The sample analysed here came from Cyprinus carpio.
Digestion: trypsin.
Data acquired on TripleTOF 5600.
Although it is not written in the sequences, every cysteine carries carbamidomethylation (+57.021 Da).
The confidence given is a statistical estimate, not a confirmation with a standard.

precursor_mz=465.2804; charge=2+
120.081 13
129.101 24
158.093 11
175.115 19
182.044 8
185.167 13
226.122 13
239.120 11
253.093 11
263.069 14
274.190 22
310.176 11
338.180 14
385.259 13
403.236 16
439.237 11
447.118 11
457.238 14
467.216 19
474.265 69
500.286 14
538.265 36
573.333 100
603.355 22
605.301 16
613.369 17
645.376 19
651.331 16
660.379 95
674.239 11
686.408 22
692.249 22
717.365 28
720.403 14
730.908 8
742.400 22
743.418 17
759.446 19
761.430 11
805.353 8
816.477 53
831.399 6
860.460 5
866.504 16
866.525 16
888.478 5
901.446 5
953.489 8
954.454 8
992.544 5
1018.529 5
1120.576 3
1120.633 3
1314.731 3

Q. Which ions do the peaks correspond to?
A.
y(1) +R	175.115
y(3) +PI	385.259
y(5) +FA	603.355
y(6) +G	660.379
y(7) +V	759.446
y(8) +G	816.477
b(5)	474.265
y(1)-NH3	158.093
imm F	120.081

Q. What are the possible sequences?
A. LGVGFAPIR - confident

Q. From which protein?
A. Adenine phosphoribosyltransferase (aprt, A0A8C1L4E7), residues 77 to 85.

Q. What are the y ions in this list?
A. y1, y3, y5, y6, y7 and y8.

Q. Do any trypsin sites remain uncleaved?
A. Zero missed sites.

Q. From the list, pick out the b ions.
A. b5.